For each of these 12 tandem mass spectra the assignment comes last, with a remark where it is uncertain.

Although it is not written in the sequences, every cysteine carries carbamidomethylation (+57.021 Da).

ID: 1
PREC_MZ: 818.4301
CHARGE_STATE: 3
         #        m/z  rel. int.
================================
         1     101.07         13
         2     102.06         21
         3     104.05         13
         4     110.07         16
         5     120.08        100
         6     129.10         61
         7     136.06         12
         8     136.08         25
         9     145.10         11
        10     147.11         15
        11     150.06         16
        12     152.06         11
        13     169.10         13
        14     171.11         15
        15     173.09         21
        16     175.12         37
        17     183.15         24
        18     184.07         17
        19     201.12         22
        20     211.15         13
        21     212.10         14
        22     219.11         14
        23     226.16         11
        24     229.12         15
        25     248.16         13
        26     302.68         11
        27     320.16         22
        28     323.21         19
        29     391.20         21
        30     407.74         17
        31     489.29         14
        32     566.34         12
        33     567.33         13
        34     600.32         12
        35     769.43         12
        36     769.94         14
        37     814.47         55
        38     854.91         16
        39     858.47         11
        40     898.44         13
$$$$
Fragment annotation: 120.08 [imm F], 129.10 [y1-H2O], 814.47 [y8], 320.16 [b3], 391.20 [b4], 173.09 [b2], 323.21 [int(PPK)], 407.74 [y8++], 147.11 [y1], 248.16 [y2], 145.10 [a2]
Candidate sequences: {"TAFAVFTPPKS[+79.9663]PTTLPPSSVVTK": "toss-up, 50%", "TAFAVFTPPKSPT[+79.9663]TLPPSSVVTK": "long shot, 15%", "TAFAVFTPPKSPTT[+79.9663]LPPSSVVTK": "long shot, 15%", "TAFAVFT[+79.9663]PPKSPTTLPPSSVVTK": "long shot, 5%"}

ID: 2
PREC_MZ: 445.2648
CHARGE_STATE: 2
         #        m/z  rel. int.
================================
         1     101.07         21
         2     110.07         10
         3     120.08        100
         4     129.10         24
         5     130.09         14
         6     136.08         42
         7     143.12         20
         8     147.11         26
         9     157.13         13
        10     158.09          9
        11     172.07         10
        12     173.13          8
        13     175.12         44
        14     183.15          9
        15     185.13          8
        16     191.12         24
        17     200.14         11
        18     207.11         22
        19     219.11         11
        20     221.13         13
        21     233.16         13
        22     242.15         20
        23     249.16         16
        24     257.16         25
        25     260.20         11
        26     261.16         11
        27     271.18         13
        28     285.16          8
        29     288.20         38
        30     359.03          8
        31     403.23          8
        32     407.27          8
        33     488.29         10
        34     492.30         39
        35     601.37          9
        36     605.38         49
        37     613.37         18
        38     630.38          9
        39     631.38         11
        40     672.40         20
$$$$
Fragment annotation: 120.08 [imm F], 605.38 [y5], 175.12 [y1], 492.30 [y4], 288.20 [y2], 257.16 [a4], 271.18 [y2-NH3], 172.07 [b3], 158.09 [y1-NH3], 285.16 [b4]
Candidate sequences: {"GGGIIGFIR": "near certain, 99%"}
Formula: C41H68N12O10
Calculated monoisotopic mass: 888.5181 Da
Bond coverage: 5 of 8
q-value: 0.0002
Order not shown by the fragments: G6-F7

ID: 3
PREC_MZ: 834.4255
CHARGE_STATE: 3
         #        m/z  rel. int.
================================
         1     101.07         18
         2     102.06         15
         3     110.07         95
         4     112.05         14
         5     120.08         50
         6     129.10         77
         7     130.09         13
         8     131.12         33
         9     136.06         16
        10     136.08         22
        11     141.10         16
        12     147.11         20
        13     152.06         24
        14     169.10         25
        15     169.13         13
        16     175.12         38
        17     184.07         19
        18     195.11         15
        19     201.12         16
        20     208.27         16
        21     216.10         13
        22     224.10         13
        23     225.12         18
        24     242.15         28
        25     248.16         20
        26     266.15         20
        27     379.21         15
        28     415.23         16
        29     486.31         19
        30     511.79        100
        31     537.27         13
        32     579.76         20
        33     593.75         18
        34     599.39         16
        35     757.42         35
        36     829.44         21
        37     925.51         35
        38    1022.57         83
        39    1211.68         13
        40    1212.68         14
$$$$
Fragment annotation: 110.07 [imm H], 129.10 [y1-H2O], 242.15 [b2], 147.11 [y1], 248.16 [y2], 225.12 [b2-NH3], 101.07 [imm Q], 130.09 [y1-NH3]
Candidate sequences: {"IQSTSSGATLS[+79.9663]PAVAHAGPVIDITK": "long shot, 35%", "IQS[+79.9663]TSSGATLSPAVAHAGPVIDITK": "long shot, 5%", "IQSTS[+79.9663]SGATLSPAVAHAGPVIDITK": "long shot, 5%"}

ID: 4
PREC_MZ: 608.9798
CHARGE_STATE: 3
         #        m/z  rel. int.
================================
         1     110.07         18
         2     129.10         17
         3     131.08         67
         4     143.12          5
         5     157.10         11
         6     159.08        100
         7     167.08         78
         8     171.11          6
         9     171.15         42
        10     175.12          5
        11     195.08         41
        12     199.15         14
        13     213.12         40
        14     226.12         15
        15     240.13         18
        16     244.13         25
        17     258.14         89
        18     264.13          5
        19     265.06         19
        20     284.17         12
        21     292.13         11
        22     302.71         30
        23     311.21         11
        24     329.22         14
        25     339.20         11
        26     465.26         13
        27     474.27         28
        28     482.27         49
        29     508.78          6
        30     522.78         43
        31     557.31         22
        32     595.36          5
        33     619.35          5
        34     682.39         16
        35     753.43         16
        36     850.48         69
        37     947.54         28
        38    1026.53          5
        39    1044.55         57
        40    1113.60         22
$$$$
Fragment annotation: 159.08 [b2], 258.14 [b3], 850.48 [y8], 131.08 [a2], 482.27 [y4], 171.15 [int(VV-CO)], 474.27 [y9++], 947.54 [y9], 244.13 [int(VGS)], 1113.60 [y11-H3PO4], 557.31 [y11-H3PO4++], 265.06 [int(PS[+79.9663])], 110.07 [imm H], 240.13 [b3-H2O], 129.10 [y1-H2O], 753.43 [y7], 682.39 [y6], 226.12 [int(VGS-H2O)], 199.15 [int(VV)], 465.26 [y9-H2O++], 284.17 [y2], 157.10 [int(VG)], 339.20 [b4-H2O], 171.11 [int(AV)], 508.78 [y10-H3PO4++], 143.12 [int(AV-CO)], 595.36 [y5]
Candidate sequences: {"SAVVGSLPS[+79.9663]PPASLPTHK": "near certain, 99%"}
Formula: C78H130N21O27P
Calculated monoisotopic mass: 1823.9183 Da
Bond coverage: 9 of 17
Order not shown by the fragments: S1-A2, V4-S9, P15-T16, H17-K18

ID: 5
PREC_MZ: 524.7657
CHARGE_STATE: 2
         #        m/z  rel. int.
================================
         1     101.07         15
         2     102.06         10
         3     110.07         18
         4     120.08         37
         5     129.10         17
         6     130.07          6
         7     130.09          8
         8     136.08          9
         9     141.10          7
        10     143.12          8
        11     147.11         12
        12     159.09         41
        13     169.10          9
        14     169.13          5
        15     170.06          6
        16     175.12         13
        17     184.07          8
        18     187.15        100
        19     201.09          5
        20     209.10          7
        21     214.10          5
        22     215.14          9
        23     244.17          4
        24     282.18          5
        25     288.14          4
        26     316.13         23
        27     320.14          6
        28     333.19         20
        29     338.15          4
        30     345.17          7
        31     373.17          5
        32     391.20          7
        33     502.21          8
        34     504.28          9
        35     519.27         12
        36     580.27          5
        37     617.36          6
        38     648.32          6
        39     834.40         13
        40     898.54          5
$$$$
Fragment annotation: 187.15 [a2], 159.09 [imm W], 316.13 [int(WE)], 333.19 [y2], 129.10 [y1-H2O], 834.40 [y5], 147.11 [y1], 519.27 [y3], 102.06 [imm E], 215.14 [b2], 502.21 [int(WEW)], 130.09 [y1-NH3], 345.17 [int(WW-CO)], 648.32 [y4], 373.17 [int(WW)], 288.14 [int(WE-CO)]
Candidate sequences: {"TLWEWWK": "near certain, 99%"}
Formula: C54H69N11O11
Calculated monoisotopic mass: 1047.5178 Da
Bond coverage: 5 of 6
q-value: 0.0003
Order not shown by the fragments: T1-L2

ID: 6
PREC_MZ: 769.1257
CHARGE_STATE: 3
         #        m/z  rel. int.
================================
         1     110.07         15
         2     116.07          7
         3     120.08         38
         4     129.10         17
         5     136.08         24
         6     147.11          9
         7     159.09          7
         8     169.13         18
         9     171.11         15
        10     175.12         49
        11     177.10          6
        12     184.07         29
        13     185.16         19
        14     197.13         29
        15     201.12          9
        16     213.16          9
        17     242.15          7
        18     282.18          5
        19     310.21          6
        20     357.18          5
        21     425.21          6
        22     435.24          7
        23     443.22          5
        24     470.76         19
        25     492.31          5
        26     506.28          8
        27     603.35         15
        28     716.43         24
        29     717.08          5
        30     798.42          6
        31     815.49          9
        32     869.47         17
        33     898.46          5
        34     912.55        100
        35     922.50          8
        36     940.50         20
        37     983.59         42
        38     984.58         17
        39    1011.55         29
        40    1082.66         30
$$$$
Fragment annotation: 912.55 [y8], 175.12 [y1], 983.59 [y9], 1082.66 [y10], 197.13 [int(PV)], 1011.55 [b12], 716.43 [y6], 940.50 [b11], 185.16 [int(LV-CO)], 169.13 [int(PV-CO)], 869.47 [b10], 603.35 [y5], 171.11 [b2], 815.49 [y7], 213.16 [int(LV)], 201.12 [int(IS)], 922.50 [b11-H2O], 242.15 [b3], 798.42 [b9], 310.21 [int(PVI)], 357.18 [b4]
Candidate sequences: {"LGADLVSAAAAAVLVAPVISIIDR": "near certain, 99%"}
Formula: C104H181N27O31
Calculated monoisotopic mass: 2304.3417 Da
Bond coverage: 14 of 23
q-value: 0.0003
Order not shown by the fragments: L1-G2, L5-A9, V13-L14, S20-D23

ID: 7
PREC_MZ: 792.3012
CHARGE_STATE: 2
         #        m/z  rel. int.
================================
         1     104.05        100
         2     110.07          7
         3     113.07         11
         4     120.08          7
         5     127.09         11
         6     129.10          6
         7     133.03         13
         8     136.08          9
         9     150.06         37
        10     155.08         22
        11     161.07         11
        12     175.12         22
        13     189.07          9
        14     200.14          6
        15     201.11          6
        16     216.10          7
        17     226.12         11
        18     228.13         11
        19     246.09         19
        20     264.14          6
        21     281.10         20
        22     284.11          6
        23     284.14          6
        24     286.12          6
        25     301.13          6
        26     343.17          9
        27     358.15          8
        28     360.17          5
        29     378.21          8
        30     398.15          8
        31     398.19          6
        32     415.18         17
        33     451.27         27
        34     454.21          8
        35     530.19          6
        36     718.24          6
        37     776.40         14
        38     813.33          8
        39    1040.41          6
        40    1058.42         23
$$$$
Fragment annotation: 104.05 [imm M], 150.06 [y1], 1058.42 [b13], 155.08 [b2], 281.10 [y2], 246.09 [int(MGG)], 127.09 [a2], 161.07 [int(MG-CO)], 226.12 [b3], 189.07 [int(MG)], 813.33 [b10], 454.21 [b5], 286.12 [int(PMG)], 1040.41 [b13-H2O]
Candidate sequences: {"GPAPMGGMGGMGGMGGMM": "very likely, 90%"}
Formula: C61H102N18O19S6
Calculated monoisotopic mass: 1582.5893 Da
Bond coverage: 7 of 17
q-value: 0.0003
Order not shown by the fragments: G1-P2, P4-M5, G6-G10, M11-G13, M14-G16

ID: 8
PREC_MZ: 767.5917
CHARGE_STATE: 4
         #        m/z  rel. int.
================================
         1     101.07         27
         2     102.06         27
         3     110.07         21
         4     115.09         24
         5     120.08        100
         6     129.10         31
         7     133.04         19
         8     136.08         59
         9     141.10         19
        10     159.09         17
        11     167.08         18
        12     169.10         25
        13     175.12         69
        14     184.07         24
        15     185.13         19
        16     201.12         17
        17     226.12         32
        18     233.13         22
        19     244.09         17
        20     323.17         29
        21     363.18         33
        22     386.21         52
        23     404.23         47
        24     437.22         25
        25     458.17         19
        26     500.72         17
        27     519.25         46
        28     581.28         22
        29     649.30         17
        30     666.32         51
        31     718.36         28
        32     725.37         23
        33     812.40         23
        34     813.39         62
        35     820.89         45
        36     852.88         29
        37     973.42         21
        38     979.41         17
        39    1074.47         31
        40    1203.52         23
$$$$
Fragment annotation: 175.12 [y1], 136.08 [imm Y], 386.21 [y4], 363.18 [y8-H3PO4++], 226.12 [int(PGA)], 323.17 [int(APPG)], 101.07 [imm Q], 437.22 [int(PPGAGG)], 812.40 [y9-H3PO4], 725.37 [y8-H3PO4], 110.07 [imm H], 458.17 [b8++]
Candidate sequences: {"M[+15.9949]SADHYHGIATPAPPGAGGPQQSGNVS[+79.9663]PGGR": "toss-up, 60%"}

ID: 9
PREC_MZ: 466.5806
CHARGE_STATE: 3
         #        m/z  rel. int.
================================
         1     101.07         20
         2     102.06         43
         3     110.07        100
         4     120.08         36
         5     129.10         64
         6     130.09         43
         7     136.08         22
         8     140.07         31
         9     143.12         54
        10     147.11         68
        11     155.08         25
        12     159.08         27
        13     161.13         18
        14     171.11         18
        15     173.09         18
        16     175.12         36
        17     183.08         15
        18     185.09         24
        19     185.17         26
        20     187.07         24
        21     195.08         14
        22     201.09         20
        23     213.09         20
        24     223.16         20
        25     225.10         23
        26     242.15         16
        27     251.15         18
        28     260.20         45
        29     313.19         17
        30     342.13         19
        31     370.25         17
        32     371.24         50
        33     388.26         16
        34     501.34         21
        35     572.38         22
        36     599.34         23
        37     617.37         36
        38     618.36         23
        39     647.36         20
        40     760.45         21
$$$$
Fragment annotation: 110.07 [imm H], 120.08 [imm F], 175.12 [y1], 101.07 [imm Q], 223.16 [a2], 251.15 [b2]
Candidate sequences: {"HLTFQTSHASLR": "toss-up, 45%", "TADYMQRISAIK as its M+1 isotope": "long shot, 20%"}

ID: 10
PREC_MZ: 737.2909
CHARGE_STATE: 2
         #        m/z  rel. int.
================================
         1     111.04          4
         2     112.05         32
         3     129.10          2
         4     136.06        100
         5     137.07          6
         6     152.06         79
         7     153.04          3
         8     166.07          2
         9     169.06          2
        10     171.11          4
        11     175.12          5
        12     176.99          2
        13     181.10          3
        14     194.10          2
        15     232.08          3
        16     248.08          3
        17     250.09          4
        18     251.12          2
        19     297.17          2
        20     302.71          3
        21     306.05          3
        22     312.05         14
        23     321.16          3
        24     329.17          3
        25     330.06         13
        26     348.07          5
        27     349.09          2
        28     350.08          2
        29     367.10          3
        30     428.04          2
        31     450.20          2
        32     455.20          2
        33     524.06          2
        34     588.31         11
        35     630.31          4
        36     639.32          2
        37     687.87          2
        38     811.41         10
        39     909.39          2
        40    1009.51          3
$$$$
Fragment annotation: 588.31 [y5], 811.41 [y8-H3PO4], 175.12 [y1], 1009.51 [y10-H3PO4], 329.17 [y6-H3PO4++], 367.10 [b3], 909.39 [y8], 455.20 [y8++], 350.08 [b3-NH3], 349.09 [b3-H2O], 169.06 [b2-NH3]
Candidate sequences: {"QGT[+79.9663]PTPGS[+79.9663]PSTQR": "very likely, 90%"}
Formula: C53H90N18O27P2
Calculated monoisotopic mass: 1472.5698 Da
Bond coverage: 4 of 12
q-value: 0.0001
Order not shown by the fragments: Q1-T3, P4-T5, P6-S8, P9-Q12

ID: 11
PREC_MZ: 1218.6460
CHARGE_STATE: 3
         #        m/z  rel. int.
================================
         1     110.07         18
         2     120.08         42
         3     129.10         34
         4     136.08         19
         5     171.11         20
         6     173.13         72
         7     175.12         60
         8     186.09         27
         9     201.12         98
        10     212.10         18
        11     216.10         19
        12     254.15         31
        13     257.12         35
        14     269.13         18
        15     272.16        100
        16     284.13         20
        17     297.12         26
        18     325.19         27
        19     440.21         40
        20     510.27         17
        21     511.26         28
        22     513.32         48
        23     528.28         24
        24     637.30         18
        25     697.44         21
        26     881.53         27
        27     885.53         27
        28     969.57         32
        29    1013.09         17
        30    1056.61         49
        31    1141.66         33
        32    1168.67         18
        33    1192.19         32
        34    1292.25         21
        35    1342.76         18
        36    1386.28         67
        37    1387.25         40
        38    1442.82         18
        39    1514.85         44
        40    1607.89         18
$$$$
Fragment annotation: 272.16 [b3], 201.12 [b2], 173.13 [a2], 1386.28 [y28-H3PO4++], 175.12 [y1], 1056.61 [y21-H3PO4++], 1514.85 [y31-H3PO4++], 440.21 [b5-NH3], 257.12 [int(AAN)], 1141.66 [y23-H3PO4++], 969.57 [y19-H3PO4++], 1192.19 [y24-H3PO4++], 254.15 [b3-H2O], 511.26 [b6-NH3], 885.53 [y17-H3PO4++], 325.19 [b4-H2O], 186.09 [int(AN)], 881.53 [y9-H3PO4], 528.28 [b6], 1292.25 [y26-H3PO4++], 171.11 [int(GI)], 216.10 [int(AGS)], 637.30 [y5-H2O], 1442.82 [y29-H3PO4++], 1342.76 [y27-H3PO4++], 1013.09 [y20-H3PO4++], 510.27 [b6-H2O]
Candidate sequences: {"SLAANAGSISTSLTGISSPAPIRPTQPVPIGGIS[+79.9663]LSR": "likely, 70%", "SLAANAGSISTSLTGISSPAPIRPTQPVPIGGISLS[+79.9663]R": "long shot, 15%"}

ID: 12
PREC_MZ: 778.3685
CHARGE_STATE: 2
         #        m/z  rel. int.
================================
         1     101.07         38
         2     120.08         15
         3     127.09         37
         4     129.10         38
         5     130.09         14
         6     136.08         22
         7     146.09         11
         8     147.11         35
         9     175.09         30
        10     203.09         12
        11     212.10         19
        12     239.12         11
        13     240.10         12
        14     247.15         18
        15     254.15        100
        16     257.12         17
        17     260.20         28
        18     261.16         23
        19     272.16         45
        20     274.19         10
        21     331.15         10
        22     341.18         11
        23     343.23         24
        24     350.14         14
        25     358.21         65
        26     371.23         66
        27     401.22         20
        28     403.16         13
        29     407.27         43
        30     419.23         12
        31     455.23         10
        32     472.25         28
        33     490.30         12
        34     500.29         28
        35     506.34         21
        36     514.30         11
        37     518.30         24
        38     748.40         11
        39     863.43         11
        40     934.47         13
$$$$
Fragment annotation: 358.21 [y3], 101.07 [imm Q], 129.10 [y1-H2O], 147.11 [y1], 175.09 [a2], 472.25 [y4], 261.16 [y2], 136.08 [imm Y], 130.09 [y1-NH3], 350.14 [int(YAD)], 934.47 [y8], 203.09 [b2], 341.18 [y3-NH3], 863.43 [y7], 748.40 [y6], 331.15 [b3], 455.23 [y4-NH3]
Candidate sequences: {"AMQQYADYINPNK": "near certain, 99%"}
Formula: C68H102N18O22S
Calculated monoisotopic mass: 1554.7137 Da
Bond coverage: 9 of 12
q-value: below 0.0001
Order not shown by the fragments: A1-M2, Q4-Y5, Y8-I9

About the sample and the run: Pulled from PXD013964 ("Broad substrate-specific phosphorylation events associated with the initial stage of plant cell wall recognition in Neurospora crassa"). Organism of origin: Neurospora crassa. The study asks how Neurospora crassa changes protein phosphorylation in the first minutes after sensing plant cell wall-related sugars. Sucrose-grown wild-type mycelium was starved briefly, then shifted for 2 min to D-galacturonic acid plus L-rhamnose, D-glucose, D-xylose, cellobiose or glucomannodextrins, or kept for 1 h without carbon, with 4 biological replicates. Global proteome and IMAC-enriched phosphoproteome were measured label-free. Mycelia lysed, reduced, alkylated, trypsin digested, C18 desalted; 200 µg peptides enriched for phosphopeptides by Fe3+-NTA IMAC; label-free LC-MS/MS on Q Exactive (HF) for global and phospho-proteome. Digestion enzyme: trypsin.